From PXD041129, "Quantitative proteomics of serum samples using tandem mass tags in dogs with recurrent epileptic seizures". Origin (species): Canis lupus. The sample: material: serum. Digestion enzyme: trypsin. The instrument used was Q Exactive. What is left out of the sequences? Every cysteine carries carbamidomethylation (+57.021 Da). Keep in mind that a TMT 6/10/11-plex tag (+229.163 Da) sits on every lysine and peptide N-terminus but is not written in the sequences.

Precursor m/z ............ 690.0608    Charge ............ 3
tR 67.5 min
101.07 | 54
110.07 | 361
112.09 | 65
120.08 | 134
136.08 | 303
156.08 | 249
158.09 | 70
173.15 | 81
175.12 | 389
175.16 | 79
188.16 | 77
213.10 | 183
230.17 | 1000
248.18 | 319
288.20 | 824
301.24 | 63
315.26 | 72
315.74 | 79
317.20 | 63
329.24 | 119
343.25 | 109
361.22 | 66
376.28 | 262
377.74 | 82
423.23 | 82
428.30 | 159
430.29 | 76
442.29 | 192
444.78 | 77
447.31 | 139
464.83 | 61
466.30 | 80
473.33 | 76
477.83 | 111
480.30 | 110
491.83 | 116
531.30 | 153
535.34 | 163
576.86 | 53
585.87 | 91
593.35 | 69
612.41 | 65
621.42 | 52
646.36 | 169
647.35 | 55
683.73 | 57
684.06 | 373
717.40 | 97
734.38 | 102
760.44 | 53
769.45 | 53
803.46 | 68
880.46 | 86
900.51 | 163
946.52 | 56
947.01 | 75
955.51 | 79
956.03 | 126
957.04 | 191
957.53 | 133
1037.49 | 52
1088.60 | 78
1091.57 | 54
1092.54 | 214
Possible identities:
1) SVDKAP[+15.9949]ECFLAK, weak
Neutral mass: 2067.161 Da
Fragment annotation: 230.17 -> tag ion, 684.06 -> precursor-H2O 3+, 376.28 -> y1, 531.30 -> b3, 447.31 -> y2, 120.08 -> imm. F, 480.30 -> b5 2+, 444.78 -> b4 2+, 430.29 -> y2-NH3, 317.20 -> b1, 1091.57 -> y7-H2O, 760.44 -> y9-H2O 2+